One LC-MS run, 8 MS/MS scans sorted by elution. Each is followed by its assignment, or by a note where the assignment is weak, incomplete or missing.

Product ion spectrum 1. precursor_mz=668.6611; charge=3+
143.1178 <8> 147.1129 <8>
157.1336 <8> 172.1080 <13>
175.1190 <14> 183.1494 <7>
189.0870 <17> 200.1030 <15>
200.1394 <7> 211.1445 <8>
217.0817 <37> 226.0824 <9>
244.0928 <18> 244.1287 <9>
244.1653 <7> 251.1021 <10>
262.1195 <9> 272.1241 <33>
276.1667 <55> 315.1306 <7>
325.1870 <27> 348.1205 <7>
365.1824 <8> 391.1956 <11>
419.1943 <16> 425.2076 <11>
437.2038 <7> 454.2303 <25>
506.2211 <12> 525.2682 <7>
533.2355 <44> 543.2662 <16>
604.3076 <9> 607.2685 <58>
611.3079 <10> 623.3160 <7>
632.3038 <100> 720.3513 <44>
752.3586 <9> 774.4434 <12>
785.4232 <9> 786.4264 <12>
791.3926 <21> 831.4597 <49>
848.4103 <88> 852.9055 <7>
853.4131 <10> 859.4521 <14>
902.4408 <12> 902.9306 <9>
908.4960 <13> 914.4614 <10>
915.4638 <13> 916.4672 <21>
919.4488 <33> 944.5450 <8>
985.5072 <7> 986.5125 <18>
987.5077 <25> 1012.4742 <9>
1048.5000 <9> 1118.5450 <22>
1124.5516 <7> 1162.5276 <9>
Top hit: [Carbamidomethyl]-VDFNVPLNEAGAITDDTR
Confidence: medium
Marked peaks:
  175.1190 y1
  276.1667 y2
  391.1956 y3
  506.2211 y4
  607.2685 y5
  720.3513 y6
  791.3926 y7
  848.4103 y8
  919.4488 y9
  1048.5000 y10
  1162.5276 y11
  272.1241 b2
  419.1943 b3
  533.2355 b4
  632.3038 b5
  244.1287 a2
  604.3076 a5
  183.1494 PL-CO internal
  189.0870 TD-CO internal
  200.1030 AGA internal
  211.1445 PL internal
  217.0817 TD internal
  226.0824 NE-H2O internal
  244.0928 NE internal
  262.1195 FN internal
  315.1306 NEA internal
  325.1870 PLN internal
  454.2303 PLNE internal
  525.2682 PLNEA internal

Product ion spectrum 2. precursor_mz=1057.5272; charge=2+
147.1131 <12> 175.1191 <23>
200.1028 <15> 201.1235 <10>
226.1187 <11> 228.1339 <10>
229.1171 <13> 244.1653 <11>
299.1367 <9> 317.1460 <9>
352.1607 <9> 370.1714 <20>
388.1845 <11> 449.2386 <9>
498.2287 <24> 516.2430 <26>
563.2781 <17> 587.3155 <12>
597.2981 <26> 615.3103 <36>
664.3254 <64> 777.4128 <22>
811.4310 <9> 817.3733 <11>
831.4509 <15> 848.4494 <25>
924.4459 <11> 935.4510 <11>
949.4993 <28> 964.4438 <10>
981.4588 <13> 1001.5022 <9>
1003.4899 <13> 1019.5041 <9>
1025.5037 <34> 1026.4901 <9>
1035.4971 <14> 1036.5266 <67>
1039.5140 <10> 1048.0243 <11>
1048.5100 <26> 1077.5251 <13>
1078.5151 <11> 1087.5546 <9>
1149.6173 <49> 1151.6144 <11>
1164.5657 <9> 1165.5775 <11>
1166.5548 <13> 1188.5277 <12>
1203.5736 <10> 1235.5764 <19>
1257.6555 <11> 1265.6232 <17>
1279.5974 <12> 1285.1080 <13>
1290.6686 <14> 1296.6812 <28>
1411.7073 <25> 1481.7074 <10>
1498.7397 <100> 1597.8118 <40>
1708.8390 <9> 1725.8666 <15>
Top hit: TAGSAQVSDFLSTAITNNSTK via the M+1 peak
Confidence: high
Order not shown by the fragments: T1-S4, N18-T20
Marked peaks:
  147.1131 y1
  449.2386 y4
  563.2781 y5
  664.3254 y6
  777.4128 y7
  848.4494 y8
  949.4993 y9
  1036.5266 y10
  1149.6173 y11
  1296.6812 y12
  1411.7073 y13
  1498.7397 y14
  1597.8118 y15
  1725.8666 y16
  317.1460 b4
  388.1845 b5
  516.2430 b6
  615.3103 b7
  817.3733 b9
  964.4438 b10
  1077.5251 b11
  1164.5657 b12
  1019.5041 y10-NH3
  1481.7074 y14-NH3
  1708.8390 y16-NH3
  299.1367 b4-H2O
  370.1714 b5-H2O
  498.2287 b6-H2O
  597.2981 b7-H2O
  587.3155 a7
  1048.0243 prec-H2O++
  1048.5100 prec-NH3++
  200.1028 AQ internal
  201.1235 LS internal
  228.1339 QV internal
  1165.5775 b12 isotope

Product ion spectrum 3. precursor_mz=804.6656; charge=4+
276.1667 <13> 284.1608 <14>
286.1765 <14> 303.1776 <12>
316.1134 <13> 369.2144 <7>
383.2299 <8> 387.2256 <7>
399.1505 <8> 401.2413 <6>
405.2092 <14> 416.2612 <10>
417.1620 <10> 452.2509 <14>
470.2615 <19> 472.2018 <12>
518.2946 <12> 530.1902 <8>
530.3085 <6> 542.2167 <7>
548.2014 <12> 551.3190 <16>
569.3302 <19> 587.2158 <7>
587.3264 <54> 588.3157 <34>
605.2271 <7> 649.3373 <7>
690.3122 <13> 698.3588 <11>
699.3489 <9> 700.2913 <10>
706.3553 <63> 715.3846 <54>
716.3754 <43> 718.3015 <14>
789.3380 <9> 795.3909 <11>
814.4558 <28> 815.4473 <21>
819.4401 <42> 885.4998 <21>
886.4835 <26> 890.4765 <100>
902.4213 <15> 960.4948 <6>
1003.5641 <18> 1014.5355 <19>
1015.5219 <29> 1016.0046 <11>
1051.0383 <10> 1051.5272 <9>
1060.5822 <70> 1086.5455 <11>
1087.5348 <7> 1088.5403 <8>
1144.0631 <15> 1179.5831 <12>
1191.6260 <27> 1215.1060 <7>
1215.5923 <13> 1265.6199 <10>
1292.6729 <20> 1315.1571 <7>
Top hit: SVVTTVVTAADAAGRFPSQN[Deamidated]DLEAVQGNIQR
Confidence: medium
Next best: SVVTTVVTAADAAGRFPSQ[Deamidated]NDLEAVQGNIQR - very low; SVVTTVVTAADAAGRFPSQNDLEAVQ[Deamidated]GNIQR - very low
The site of the modification is ambiguous.
Marked peaks (top candidate):
  303.1776 y2
  416.2612 y3
  530.3085 y4
  587.3264 y5
  715.3846 y6
  814.4558 y7
  885.4998 y8
  1014.5355 y9
  1015.5219 y18++
  1051.0383 y19++
  1086.5455 y20++
  1144.0631 y21++
  1179.5831 y22++
  1215.1060 y23++
  1265.6199 y24++
  286.1765 b3
  387.2256 b4
  1315.1571 b26++
  698.3588 y6-NH3
  369.2144 b4-H2O
  470.2615 b5-H2O
  569.3302 b6-H2O
  401.2413 VVTT internal
  472.2018 QN[Deamidated]DL internal

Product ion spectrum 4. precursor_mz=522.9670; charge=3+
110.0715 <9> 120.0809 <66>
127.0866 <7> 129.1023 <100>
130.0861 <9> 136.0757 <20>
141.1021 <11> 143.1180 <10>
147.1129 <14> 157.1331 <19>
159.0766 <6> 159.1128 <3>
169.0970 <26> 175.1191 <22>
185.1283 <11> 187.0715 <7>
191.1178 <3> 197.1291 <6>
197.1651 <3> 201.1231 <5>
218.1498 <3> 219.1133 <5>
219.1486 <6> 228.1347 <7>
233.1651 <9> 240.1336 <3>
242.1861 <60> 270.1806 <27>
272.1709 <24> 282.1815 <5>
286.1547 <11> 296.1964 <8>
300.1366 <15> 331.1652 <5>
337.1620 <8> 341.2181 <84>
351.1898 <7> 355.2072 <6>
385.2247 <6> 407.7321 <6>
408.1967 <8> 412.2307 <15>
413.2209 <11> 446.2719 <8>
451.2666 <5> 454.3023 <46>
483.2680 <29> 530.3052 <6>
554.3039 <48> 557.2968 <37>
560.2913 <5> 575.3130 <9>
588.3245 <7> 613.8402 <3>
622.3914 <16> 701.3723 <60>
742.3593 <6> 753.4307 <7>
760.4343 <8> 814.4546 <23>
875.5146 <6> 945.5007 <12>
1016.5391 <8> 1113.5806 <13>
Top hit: [Carbamidomethyl]-VLAIPAMLFAAGHAK
Confidence: medium
Marked peaks:
  147.1129 y1
  218.1498 y2
  355.2072 y3
  412.2307 y4
  483.2680 y5
  554.3039 y6
  701.3723 y7
  351.1898 y7++
  814.4546 y8
  407.7321 y8++
  945.5007 y9
  1016.5391 y10
  1113.5806 y11
  557.2968 y11++
  613.8402 y12++
  270.1806 b2
  341.2181 b3
  454.3023 b4
  622.3914 b6
  753.4307 b7
  130.0861 y1-NH3
  201.1231 y2-NH3
  129.1023 a1
  242.1861 a2
  141.1021 PA-CO internal
  157.1331 LA-CO internal
  169.0970 PA internal
  185.1283 LA internal
  191.1178 FA-CO internal
  219.1133 FA internal
  282.1815 AIP internal
  300.1366 PAM internal
  337.1620 AAGH internal
  413.2209 IPAM internal
  560.2913 PAMLF internal
  110.0715 H immonium
  120.0809 F immonium

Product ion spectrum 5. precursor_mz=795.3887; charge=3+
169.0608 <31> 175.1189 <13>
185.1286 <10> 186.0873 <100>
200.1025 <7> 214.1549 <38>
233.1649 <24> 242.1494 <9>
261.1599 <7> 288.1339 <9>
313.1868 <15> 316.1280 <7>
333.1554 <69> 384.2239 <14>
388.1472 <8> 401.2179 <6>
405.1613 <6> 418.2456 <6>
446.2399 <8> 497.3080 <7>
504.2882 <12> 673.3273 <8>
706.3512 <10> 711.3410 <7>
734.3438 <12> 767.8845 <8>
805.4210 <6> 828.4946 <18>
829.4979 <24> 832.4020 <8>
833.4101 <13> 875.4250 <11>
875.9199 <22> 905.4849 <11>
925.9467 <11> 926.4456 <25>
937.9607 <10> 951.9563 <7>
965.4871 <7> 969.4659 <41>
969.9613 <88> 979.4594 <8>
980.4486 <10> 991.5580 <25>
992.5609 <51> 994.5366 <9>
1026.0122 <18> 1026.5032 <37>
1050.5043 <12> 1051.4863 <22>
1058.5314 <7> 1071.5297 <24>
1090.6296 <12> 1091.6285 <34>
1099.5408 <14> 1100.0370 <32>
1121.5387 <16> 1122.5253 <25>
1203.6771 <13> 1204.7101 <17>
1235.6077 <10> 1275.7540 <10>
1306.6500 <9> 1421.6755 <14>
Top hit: GQFISTSEIDALAAM[Oxidation]VS[Formyl]DSNKR
Confidence: medium
Marked peaks:
  175.1189 y1
  504.2882 y4
  734.3438 y6
  833.4101 y7
  980.4486 y8
  1051.4863 y9
  1122.5253 y10
  1235.6077 y11
  1306.6500 y12
  1421.6755 y13
  711.3410 y13++
  767.8845 y14++
  832.4020 y15++
  875.9199 y16++
  926.4456 y17++
  969.9613 y18++
  1026.5032 y19++
  1100.0370 y20++
  186.0873 b2
  333.1554 b3
  446.2399 b4
  1058.5314 y10-CH4SO
  937.9607 y18-CH4SO++
  169.0608 b2-NH3
  316.1280 b3-NH3
  418.2456 a4
  185.1286 AL internal
  233.1649 FI-CO internal
  261.1599 FI internal
  405.1613 STSE internal

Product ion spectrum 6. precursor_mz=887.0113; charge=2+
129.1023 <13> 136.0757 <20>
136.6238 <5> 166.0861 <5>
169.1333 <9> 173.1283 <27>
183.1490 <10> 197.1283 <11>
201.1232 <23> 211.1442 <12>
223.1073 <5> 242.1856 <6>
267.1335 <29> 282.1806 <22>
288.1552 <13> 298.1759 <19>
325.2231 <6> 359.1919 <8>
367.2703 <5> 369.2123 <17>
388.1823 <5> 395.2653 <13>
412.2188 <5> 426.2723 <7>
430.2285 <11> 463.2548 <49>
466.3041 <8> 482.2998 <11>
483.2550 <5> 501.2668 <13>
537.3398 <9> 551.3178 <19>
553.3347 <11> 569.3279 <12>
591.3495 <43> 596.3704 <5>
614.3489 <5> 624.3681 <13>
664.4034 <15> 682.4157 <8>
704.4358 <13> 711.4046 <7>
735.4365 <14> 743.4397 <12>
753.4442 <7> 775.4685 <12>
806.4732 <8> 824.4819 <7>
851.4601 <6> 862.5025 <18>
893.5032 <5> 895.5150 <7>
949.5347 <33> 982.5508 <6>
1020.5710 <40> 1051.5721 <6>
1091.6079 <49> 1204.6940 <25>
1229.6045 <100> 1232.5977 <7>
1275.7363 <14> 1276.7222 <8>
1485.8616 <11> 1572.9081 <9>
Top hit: TVSPLALAASSAIKPVTF
Confidence: high
Order not shown by the fragments: T1-V2, P4-L5, P15-V16
Marked peaks:
  166.0861 y1
  267.1335 y2
  463.2548 y4
  591.3495 y5
  704.4358 y6
  775.4685 y7
  862.5025 y8
  949.5347 y9
  1020.5710 y10
  1091.6079 y11
  1204.6940 y12
  1275.7363 y13
  1485.8616 y15
  743.4397 y15++
  1572.9081 y16
  201.1232 b2
  288.1552 b3
  569.3279 b6
  682.4157 b7
  753.4442 b8
  824.4819 b9
  551.3178 b6-H2O
  664.4034 b7-H2O
  735.4365 b8-H2O
  806.4732 b9-H2O
  893.5032 b10-H2O
  1051.5721 b12-H2O
  173.1283 a2
  169.1333 PV-CO internal
  183.1490 PL-CO internal
  197.1283 PV internal
  211.1442 PL internal
  242.1856 IK internal
  282.1806 PLA internal
  298.1759 SPL internal
  325.2231 KPV internal
  359.1919 SSAI internal
  369.2123 SPLA internal
  395.2653 PLAL internal
  426.2723 KPVT internal
  466.3041 PLALA internal
  537.3398 PLALAA internal

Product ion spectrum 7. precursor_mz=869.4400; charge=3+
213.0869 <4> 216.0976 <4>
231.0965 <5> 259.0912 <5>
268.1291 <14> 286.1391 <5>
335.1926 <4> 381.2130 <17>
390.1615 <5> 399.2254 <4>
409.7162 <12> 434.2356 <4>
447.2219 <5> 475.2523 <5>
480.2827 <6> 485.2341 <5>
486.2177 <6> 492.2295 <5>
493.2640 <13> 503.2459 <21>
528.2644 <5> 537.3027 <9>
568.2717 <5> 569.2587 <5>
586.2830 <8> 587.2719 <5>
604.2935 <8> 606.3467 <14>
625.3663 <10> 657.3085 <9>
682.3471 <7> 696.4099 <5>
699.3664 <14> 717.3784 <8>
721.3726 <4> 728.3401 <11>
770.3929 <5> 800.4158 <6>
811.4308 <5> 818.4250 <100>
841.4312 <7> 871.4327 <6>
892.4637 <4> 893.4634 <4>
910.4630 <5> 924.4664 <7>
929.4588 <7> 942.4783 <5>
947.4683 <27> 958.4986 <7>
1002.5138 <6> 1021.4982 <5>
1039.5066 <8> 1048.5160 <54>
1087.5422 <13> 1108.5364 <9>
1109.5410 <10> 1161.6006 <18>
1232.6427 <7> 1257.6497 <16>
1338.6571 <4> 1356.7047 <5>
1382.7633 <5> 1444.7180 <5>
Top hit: SSTNLTIN[Deamidated]GLLEEALTEPDIGTTSK via the M+1 peak
Confidence: fairly high
Order not shown by the fragments: S1-N4, N8-L10, L11-E13, G21-T22, T23-K25
Marked peaks:
  335.1926 y3
  493.2640 y5
  606.3467 y6
  721.3726 y7
  818.4250 y8
  409.7162 y8++
  947.4683 y9
  1048.5160 y10
  1161.6006 y11
  1232.6427 y12
  390.1615 b4
  503.2459 b5
  604.2935 b6
  717.3784 b7
  1002.5138 b10
  1444.7180 b14
  475.2523 y5-H2O
  800.4158 y8-H2O
  929.4588 y9-H2O
  485.2341 b5-H2O
  486.2177 b5-NH3
  586.2830 b6-H2O
  587.2719 b6-NH3
  699.3664 b7-H2O
  213.0869 PD internal
  216.0976 TN internal
  231.0965 TE internal
  259.0912 EE internal
  286.1391 IN[Deamidated]G internal
  399.2254 IN[Deamidated]GL internal

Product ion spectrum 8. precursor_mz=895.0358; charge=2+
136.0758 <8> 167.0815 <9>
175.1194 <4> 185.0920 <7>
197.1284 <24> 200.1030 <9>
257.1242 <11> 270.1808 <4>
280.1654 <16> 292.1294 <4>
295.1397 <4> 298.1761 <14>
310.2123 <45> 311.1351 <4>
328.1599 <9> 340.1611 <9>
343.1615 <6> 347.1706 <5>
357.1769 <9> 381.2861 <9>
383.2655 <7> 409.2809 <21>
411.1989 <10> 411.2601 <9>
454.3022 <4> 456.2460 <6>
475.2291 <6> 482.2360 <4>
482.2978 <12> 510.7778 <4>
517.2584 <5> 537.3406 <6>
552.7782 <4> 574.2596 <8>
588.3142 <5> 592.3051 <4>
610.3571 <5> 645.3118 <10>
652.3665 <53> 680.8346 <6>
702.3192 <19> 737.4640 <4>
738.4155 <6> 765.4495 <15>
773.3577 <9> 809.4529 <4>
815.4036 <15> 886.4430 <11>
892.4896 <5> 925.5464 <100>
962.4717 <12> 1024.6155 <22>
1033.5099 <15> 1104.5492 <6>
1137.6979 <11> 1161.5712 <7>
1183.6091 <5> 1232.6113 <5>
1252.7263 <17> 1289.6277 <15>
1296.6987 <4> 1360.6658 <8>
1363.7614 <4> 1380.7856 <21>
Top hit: [Delta:H(2)C(2)]-IGLVQDLVPVLEQIAR
Confidence: fairly high
Order not shown by the fragments: I1-G2, P9-A15
Marked peaks:
  175.1194 y1
  925.5464 y8
  1024.6155 y9
  1137.6979 y10
  1252.7263 y11
  1380.7856 y12
  197.1284 b2
  310.2123 b3
  409.2809 b4
  537.3406 b5
  652.3665 b6
  765.4495 b7
  1363.7614 y12-NH3
  381.2861 a4
  270.1808 GLV internal
  343.1615 VQD internal
  357.1769 QDL internal
  456.2460 LVQD internal

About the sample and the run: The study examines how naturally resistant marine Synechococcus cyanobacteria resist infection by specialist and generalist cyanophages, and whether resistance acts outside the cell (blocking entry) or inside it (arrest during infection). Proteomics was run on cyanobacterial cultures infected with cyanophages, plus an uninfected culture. Conditions of this sample: organism: Synechococcus; treatment: cyanophage infection. Protein cleavage by trypsin. Mass spectrometer Q Exactive, fragmentation HCD.